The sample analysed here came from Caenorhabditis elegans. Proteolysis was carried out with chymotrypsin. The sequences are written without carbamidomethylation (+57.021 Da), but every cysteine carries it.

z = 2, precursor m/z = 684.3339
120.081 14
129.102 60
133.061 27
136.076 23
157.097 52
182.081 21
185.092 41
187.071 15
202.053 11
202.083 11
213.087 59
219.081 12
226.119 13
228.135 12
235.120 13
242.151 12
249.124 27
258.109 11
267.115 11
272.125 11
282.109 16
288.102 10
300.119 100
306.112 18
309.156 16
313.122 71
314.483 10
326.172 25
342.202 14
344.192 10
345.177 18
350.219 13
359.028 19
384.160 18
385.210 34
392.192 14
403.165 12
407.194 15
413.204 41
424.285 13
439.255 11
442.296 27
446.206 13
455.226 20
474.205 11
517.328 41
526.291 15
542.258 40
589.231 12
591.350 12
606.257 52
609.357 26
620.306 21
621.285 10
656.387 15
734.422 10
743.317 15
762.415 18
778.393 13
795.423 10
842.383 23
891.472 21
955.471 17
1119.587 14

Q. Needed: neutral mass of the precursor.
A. M = (m/z − 1.00728) × 2 = 1366.653 Da.

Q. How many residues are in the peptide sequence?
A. Number of residues: 13.

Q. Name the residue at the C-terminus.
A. Asparagine, i.e. N.

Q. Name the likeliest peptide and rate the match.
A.
1) SPDLIVHPGM[+15.9949]TAN (98%)

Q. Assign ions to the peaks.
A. 133.061 (y_1) | 157.097 (a_2) | 185.092 (b_2) | 187.071 (y_2-NH3) | 272.125 (a_3) | 282.109 (b_3-H2O) | 288.102 (int GM[+15.9949]T-H2O) | 300.119 (b_3) | 306.112 (int GM[+15.9949]T) | 326.172 (int PDL) | 342.202 (int DLI) | 350.219 (int IVH) | 385.210 (a_4) | 403.165 (int PGM[+15.9949]T) | 413.204 (b_4) | 439.255 (int PDLI) | 474.205 (int PGM[+15.9949]TA) | 526.291 (b_5) | 542.258 (y_6-CH4SO) | 589.231 (y_6-NH3) | 606.257 (y_6) | 734.422 (a_7) | 743.317 (y_7) | 762.415 (b_7) | 842.383 (y_8) | 891.472 (y_9-CH4SO) | 955.471 (y_9) | 1119.587 (y_11-CH4SO)

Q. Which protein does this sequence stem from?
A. ATP-dependent (S)-NAD(P)H-hydrate dehydratase (R107.2, P32740), residues 67 to 79.

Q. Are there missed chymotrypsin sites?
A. 1 skipped, after L4.